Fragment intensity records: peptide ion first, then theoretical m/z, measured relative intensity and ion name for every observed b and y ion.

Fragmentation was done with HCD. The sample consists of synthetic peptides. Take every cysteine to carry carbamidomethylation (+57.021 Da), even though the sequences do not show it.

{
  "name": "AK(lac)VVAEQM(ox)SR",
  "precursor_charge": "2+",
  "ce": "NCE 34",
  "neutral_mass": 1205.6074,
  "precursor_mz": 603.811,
  "m_z": [175.12, 272.16, 371.23, 473.24, 537.24, 666.29, 737.32, 836.39, 935.46],
  "intensity": [0.58, 1.00, 0.32, 0.06, 0.06, 0.11, 0.39, 0.61, 0.58],
  "ann": ["y1", "b2", "b3", "b8²⁺", "y4", "y5", "y6", "y7", "y8"]
}

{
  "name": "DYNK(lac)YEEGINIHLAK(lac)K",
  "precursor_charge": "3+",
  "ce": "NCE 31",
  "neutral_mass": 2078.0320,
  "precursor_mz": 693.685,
  "m_z": [147.11, 279.10, 334.71, 347.23, 393.14, 418.27, 448.27, 504.81, 531.35, 533.32, 593.26, 597.85, 662.37, 668.41, 706.32, 743.90, 781.49, 843.96, 866.91, 895.54, 900.98, 1008.62, 1065.64, 1194.68, 1323.73],
  "intensity": [1.00, 0.39, 0.26, 0.23, 0.33, 0.32, 0.21, 0.14, 0.24, 0.42, 0.56, 0.21, 0.69, 0.48, 0.02, 0.54, 0.18, 0.41, 0.04, 0.45, 0.08, 0.04, 0.31, 0.20, 0.19],
  "ann": ["y1", "b2", "y5²⁺", "y2", "b3", "y3", "y7²⁺", "y8²⁺", "y4", "y9²⁺", "b4", "y10²⁺", "y11²⁺", "y5", "b11²⁺", "y12²⁺", "y6", "y13²⁺", "b14²⁺", "y7", "y14²⁺", "y8", "y9", "y10", "y11"]
}

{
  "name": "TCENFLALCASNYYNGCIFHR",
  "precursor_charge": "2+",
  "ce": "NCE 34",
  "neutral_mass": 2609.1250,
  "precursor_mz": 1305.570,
  "m_z": [175.12, 262.09, 312.18, 459.25, 505.17, 652.24, 789.38, 903.43, 1066.49, 1175.03, 1229.55, 1430.63, 1501.66, 1661.69, 1774.78, 1845.82],
  "intensity": [1.00, 0.39, 0.17, 0.25, 0.19, 0.27, 0.19, 0.24, 0.40, 0.41, 0.20, 0.38, 0.46, 0.75, 0.41, 0.34],
  "ann": ["y1", "b2", "y2", "y3", "b4", "b5", "y6", "y7", "y8", "y19²⁺", "y9", "y11", "y12", "y13", "y14", "y15"]
}

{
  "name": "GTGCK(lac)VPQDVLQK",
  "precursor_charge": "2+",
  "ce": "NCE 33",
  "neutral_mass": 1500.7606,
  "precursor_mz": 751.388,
  "m_z": [147.11, 159.08, 216.10, 275.17, 388.26, 487.32, 602.35, 827.46, 926.53, 1126.65],
  "intensity": [0.15, 0.02, 0.02, 0.04, 0.09, 0.08, 0.06, 1.00, 0.21, 0.06],
  "ann": ["y1", "b2", "b3", "y2", "y3", "y4", "y5", "y7", "y8", "y9"]
}